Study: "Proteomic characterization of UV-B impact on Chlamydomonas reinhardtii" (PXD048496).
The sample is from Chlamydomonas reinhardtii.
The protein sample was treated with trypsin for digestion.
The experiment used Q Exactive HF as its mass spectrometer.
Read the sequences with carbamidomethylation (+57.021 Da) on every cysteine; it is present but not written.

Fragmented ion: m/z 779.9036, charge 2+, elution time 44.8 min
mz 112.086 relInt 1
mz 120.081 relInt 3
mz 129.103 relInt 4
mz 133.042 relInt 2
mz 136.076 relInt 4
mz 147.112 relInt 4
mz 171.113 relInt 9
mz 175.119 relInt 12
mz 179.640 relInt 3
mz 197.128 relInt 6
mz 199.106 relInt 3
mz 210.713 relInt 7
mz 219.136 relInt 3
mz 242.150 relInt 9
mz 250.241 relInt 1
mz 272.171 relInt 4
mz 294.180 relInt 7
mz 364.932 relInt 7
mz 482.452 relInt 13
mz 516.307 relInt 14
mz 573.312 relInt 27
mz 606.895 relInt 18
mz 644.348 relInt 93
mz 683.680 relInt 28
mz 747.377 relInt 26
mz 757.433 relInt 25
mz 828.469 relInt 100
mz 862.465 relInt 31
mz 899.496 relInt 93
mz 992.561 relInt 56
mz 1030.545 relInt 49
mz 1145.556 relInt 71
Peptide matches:
  GLAATDMAALAAQQAR: 99%
Mods: none; Calculated mass: 1557.7933 Da; Share of listed intensity explained: 44%; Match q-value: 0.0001; Species: Chlamydomonas reinhardtii
Labelled peaks:
imm(R-NH3) 112.09
b2 171.11
y1 175.12
b3 242.15
y5 573.31
y6 644.35
y7 757.43
y8 828.47
y10 1030.55